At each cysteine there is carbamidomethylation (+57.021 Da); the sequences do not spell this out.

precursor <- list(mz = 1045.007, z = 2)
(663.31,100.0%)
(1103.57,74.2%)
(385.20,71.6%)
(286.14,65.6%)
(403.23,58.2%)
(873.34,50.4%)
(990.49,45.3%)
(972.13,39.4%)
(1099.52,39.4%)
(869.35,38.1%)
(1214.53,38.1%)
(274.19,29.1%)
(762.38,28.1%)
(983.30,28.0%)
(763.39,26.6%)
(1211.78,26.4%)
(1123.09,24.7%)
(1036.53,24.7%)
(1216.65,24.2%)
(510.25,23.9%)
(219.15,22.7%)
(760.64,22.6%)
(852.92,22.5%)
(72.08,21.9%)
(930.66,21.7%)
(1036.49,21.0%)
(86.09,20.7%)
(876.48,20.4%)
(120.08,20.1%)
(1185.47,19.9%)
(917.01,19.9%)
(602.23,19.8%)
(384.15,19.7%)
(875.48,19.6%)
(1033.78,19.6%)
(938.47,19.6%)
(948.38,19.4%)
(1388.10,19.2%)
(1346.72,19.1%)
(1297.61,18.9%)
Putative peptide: VDAVDDEELLDLVEMEVR
Reliability: confident
Lower-ranked matches: none found
Mods: none | Calculated mass: 2087.9933 Da | Explained intensity: 51% | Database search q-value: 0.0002 | From protein: Elongation factor Tu (L484_025018, W9QVI5) | Location: 214-231 | Observed mass: 2087.999 Da
Interpreted peaks: immonium V = 72.08 | immonium L/I = 86.09 | y2 = 274.19 | b3 = 286.14 | b4 = 385.20 | y3 = 403.23 | y5 = 663.31 | y6 = 762.38 | b8 = 873.34 | y8 = 990.49 | parent-NH3 2+ = 1036.49 | y9 = 1103.57 | b11 = 1214.53 | y10 = 1216.65

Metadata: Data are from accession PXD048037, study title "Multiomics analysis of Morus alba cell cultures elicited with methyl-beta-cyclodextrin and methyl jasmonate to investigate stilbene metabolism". Species sampled: Morus alba. Experimental condition: material: suspension culture cells; extract: total protein, phenol extraction, tryptic digest; treatment: control (unelicited); time: 24 h. The peptides result from digestion with trypsin. Instrument: 6550 iFunnel Q-TOF LC/MS; fragmentation: CID.